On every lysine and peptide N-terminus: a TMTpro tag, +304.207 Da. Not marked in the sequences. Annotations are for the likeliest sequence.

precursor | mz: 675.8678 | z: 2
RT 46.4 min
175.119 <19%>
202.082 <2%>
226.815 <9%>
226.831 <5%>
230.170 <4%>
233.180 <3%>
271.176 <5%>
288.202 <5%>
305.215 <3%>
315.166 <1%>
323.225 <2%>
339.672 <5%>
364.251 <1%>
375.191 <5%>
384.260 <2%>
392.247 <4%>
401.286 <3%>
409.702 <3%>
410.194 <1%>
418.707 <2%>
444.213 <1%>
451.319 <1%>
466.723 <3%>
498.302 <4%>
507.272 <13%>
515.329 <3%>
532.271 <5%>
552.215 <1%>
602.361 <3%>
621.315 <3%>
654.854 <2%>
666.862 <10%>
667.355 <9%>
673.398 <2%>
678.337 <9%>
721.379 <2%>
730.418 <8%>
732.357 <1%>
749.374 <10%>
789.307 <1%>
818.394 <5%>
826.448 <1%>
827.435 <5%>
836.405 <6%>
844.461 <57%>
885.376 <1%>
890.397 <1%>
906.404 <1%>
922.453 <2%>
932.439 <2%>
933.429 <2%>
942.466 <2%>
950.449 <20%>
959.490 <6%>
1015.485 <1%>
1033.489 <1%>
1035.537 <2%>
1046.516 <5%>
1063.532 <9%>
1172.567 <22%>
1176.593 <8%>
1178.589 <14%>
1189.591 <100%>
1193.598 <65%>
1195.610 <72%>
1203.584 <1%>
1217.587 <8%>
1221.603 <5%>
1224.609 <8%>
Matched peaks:
- 175.119: y1 +R
- 288.202: y2 +L
- 401.286: y3 +L
- 515.329: y4 +N
- 602.361: y5 +S
- 673.398: y6 +A
- 730.418: y7 +G
- 844.461: y8 +N
- 959.490: y9 +D
- 392.247: b1 +S
- 507.272: b2 +D
- 621.315: b3 +N
- 678.337: b4 +G
- 749.374: b5 +A
- 836.405: b6 +S
- 950.449: b7 +N
- 1063.532: b8 +L
- 271.176: y2-17
- 384.260: y3-17
- 498.302: y4-17
- 826.448: y8-18
- 827.435: y8-17
- 942.466: y9-17
- 818.394: b6-18
- 932.439: b7-18
- 933.429: b7-17
- 364.251: a1
- 721.379: a5
- 922.453: a7
- 1035.537: a8
- 666.862: precursor-18^2+
- 667.355: precursor-17^2+
- 315.166: int SNL
- 305.215: intact tag
Interpretation: SDNGASNLLR
Match probability: 0.99
Modifications: only the fixed ones; Molecular formula: C49[13C]7H96N16[15N]2O20; Intensity explained: 39%; Precursor neutral mass: 1349.721 Da

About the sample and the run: Proteolytic enzyme: trypsin. Instrument used: Orbitrap Fusion Lumos.